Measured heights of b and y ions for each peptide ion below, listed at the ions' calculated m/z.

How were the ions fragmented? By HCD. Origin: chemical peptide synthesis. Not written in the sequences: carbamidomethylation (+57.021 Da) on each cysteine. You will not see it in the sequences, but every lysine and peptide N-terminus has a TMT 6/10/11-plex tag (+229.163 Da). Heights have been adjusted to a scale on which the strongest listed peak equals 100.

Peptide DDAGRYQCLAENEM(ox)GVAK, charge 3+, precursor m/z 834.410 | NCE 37
345.197|32.0 b1
372.696|18.0 b5(2+)
376.276|72.0 y1
447.313|100.0 y2
454.227|4.0 b6(2+)
460.224|81.0 b2
518.256|14.0 b7(2+)
531.261|8.0 b3
546.381|19.0 y3
588.283|8.0 b4
598.272|22.0 b8(2+)
603.403|75.0 y4
654.814|23.0 b9(2+)
690.332|41.0 b10(2+)
744.384|5.0 b5
750.438|7.0 y5
754.854|63.0 b11(2+)
797.892|19.0 y12(2+)
811.875|50.0 b12(2+)
876.396|55.0 b13(2+)
879.481|4.0 y6
907.447|3.0 b6
978.425|6.0 b15(2+)
993.524|5.0 y7
1021.503|7.0 y16(2+)
1035.506|5.0 b7
1379.657|4.0 b10

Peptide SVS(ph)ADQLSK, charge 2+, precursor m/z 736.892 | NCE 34
317.202|78.0 b1
376.276|78.0 y1
416.271|49.0 b2
463.308|74.0 y2
576.392|33.0 y3
704.450|100.0 y4
769.333|9.0 b5
819.477|19.0 y5
890.514|32.0 y6

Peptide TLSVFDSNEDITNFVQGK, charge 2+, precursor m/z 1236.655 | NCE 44
331.218|83.0 b1
376.276|30.0 y1
433.297|40.0 y2
444.302|59.0 b2
531.334|100.0 b3
561.356|30.0 y3
630.402|42.0 b4
660.424|14.0 y4
777.471|18.0 b5
807.493|9.0 y5
892.498|46.0 b6
921.536|3.0 y6
979.530|10.0 b7
1022.583|6.0 y7
1093.573|5.0 b8
1337.642|18.0 b10

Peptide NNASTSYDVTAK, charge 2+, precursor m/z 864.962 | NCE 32
344.213|28.6 b1
376.276|71.4 y1
447.313|42.8 y2
458.256|42.8 b2
529.293|42.8 b3
548.361|57.1 y3
616.325|28.6 b4
647.429|85.7 y4
717.373|28.6 b5
762.456|28.6 y5
804.405|28.6 b6
925.519|28.6 y6
967.468|14.3 b7
1012.551|28.6 y7
1082.495|100.0 b8
1113.599|28.6 y8
1181.564|42.8 b9
1200.631|42.8 y9
1271.668|14.3 y10
1282.611|14.3 b10
1353.648|14.3 b11
1385.711|14.3 y11

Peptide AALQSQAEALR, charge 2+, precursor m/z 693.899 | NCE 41
175.119|100.0 y1
288.203|10.0 y2
301.207|70.0 b1
359.240|54.0 y3
372.244|81.0 b2
485.328|69.0 b3
488.283|8.0 y4
559.320|12.0 y5
613.387|67.0 b4
687.378|8.0 y6
700.419|26.0 b5
774.410|21.0 y7
828.478|25.0 b6
899.515|17.0 b7
902.469|19.0 y8
1015.553|18.0 y9
1028.557|19.0 b8
1086.590|25.0 y10
1099.594|8.0 b9

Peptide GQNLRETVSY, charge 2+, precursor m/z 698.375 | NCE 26
182.081|9.0 y1
269.113|42.0 y2
287.192|10.0 b1
368.182|4.0 y3
399.743|28.0 b5(2+)
415.250|10.0 b2
464.264|28.0 b6(2+)
514.788|23.0 b7(2+)
529.293|13.0 b3
564.322|81.0 b8(2+)
607.838|100.0 b9(2+)
642.377|18.0 b4
754.373|6.0 y6
867.457|6.0 y7
981.500|7.0 y8
1109.559|6.0 y9
1127.637|9.0 b8

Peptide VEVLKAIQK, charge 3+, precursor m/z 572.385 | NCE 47
329.239|40.0 b1
376.276|48.0 y1
458.281|100.0 b2
504.334|42.0 y2
514.349|22.0 b5(2+)
523.360|5.0 y5(2+)
549.868|16.0 b6(2+)
557.350|56.0 b3
579.902|8.0 y6(2+)
606.410|5.0 b7(2+)
617.418|22.0 y3
629.437|6.0 y7(2+)
670.434|41.0 b4
688.456|34.0 y4
693.958|5.0 y8(2+)
1027.692|3.0 b5
1045.713|3.0 y5
1098.729|2.0 b6

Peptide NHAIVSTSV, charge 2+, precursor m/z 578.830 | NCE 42
118.086|6.8 y1
205.118|21.9 y2
306.166|1.4 y3
333.200|34.2 b4(2+)
344.213|19.2 b1
382.734|5.5 b5(2+)
426.250|1.4 b6(2+)
481.272|74.0 b2
552.309|100.0 b3
665.393|35.6 b4
764.462|8.2 b5
851.494|1.4 b6